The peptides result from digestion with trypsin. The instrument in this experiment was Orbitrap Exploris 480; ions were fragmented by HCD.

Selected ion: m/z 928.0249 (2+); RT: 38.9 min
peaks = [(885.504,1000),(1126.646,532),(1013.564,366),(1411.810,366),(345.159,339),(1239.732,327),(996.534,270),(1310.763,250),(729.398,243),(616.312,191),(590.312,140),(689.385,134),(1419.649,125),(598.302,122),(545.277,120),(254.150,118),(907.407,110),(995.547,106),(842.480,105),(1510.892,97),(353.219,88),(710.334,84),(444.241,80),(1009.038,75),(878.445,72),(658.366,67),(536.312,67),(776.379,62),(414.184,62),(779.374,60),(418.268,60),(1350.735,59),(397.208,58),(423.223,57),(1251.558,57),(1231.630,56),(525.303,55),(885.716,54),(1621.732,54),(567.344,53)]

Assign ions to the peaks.
418.27,y4
590.31,y6 +GD
689.39,y7 +V
885.50,y9 +PV
1013.56,y10 +Q
1126.65,y11 +L
1239.73,y12 +L
1310.76,y13 +A
1411.81,y14 +T
1510.89,y15 +V
345.16,b3 +LAC[+57.0215]
545.28,b5 +VT
616.31,b6 +A
729.40,b7 +L
842.48,b8 +L
995.55,y10-H2O
996.53,y10-NH3
598.30,b6-H2O
353.22,int(PVVG)

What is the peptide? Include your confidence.
LAC[+57.0215]VTALLQPVVGDLSAK
Reliability: firm

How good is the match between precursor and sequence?
The calculated m/z is 928.0215, so the error is +3.7 ppm.

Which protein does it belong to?
Cytochrome d ubiquinol oxidase, subunit I (cydA, Q1CX46), residues 222 to 239.